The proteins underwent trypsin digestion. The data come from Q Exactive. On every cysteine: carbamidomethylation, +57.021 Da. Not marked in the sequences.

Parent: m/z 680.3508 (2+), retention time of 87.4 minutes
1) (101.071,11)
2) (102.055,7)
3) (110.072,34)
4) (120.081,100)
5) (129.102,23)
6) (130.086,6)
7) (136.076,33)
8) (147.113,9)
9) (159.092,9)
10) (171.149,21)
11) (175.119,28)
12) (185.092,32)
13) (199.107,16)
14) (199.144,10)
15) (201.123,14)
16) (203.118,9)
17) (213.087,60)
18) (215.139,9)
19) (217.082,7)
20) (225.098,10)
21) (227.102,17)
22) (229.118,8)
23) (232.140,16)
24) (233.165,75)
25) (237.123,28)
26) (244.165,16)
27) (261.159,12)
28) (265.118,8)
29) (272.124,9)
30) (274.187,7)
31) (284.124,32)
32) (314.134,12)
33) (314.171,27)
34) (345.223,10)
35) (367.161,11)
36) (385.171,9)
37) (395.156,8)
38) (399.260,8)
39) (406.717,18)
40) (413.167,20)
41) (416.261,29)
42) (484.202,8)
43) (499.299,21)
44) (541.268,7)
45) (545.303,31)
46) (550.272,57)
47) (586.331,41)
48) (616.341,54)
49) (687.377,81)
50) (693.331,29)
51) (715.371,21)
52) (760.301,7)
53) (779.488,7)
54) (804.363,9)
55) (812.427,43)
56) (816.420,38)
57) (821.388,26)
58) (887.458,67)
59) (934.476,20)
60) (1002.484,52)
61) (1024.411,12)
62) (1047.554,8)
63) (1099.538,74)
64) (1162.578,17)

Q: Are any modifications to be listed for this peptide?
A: None to report.

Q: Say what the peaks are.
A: 175.119: y_1 +R; 232.140: y_2 +G; 345.223: y_3 +L; 416.261: y_4 +A; 545.303: y_5 +E; 616.341: y_6 +A; 687.377: y_7 +A; 816.420: y_8 +E; 887.458: y_9 +A; 1002.484: y_10 +D; 1099.538: y_11 +P; 550.272: y_11²⁺; 261.159: b_2 +FL; 541.268: y_11-H2O²⁺; 233.165: a_2; 185.092: int. PD-CO; 213.087: int. PD; 272.124: int. AEA; 284.124: int. PDA; 314.171: int. EAL; 413.167: int. PDAE; 484.202: int. PDAEA; 102.055: immonium E; 120.081: immonium F

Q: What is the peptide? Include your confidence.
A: FLPDAEAAEALGR
How sure: 0.99
Close rivals: none close
Probable second peptide in the scan: TYFSHWSDLSPESPQVR (3+), giving 265.118: b_2; 274.187: y_2; 499.299: y_4; 586.331: y_5; 715.371: y_6; 812.427: y_7; 1024.411: b_8